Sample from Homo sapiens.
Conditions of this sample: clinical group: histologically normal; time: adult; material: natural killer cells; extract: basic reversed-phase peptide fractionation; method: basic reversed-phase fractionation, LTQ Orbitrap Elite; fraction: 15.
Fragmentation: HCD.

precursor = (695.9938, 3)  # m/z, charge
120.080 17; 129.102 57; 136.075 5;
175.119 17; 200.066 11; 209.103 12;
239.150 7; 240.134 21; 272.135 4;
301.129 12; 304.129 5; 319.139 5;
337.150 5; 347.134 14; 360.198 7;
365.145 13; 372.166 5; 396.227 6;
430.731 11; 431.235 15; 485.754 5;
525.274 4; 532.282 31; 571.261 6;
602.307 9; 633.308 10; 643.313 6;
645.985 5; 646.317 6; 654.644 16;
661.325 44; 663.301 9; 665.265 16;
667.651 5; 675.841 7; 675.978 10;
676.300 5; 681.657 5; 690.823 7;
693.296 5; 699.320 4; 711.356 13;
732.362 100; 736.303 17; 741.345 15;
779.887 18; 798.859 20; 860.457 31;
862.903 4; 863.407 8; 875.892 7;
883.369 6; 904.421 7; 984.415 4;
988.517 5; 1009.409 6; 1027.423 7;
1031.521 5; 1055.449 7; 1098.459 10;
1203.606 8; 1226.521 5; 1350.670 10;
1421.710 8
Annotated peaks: 120.080 is imm F, 136.075 is imm Y, 175.119 is y1, 200.066 is b2-H2O, 209.103 is internal-HA, 272.135 is y2-NH3, 301.129 is internal-YH, 337.150 is a3, 347.134 is b3-H2O, 360.198 is y3, 365.145 is b3, 372.166 is internal-YHA, 430.731 is y8 2+, 431.235 is y4, 485.754 is y9-H2O 2+, 532.282 is y5, 602.307 is y12 2+, 643.313 is y6-H2O, 661.325 is y6, 665.265 is b5, 675.841 is y13 2+, 711.356 is y14 2+, 732.362 is y7, 736.303 is b6, 779.887 is y15 2+, 860.457 is y8, 883.369 is b7, 988.517 is y9, 1009.409 is b9-H2O, 1027.423 is b9, 1098.459 is b10, 1203.606 is y12, 1226.521 is b11, 1350.670 is y13, 1421.710 is y14
Proposed peptides:
* (+43.01)-SSFYHAFSGAQKAETAANR (99%)
Calculated monoisotopic mass: 2084.9664 Da | Bond coverage: 14 of 18 | Neutral mass: 2084.960 Da | Order not fixed by the main ion series: S1-F3, S8-G9, A17-N18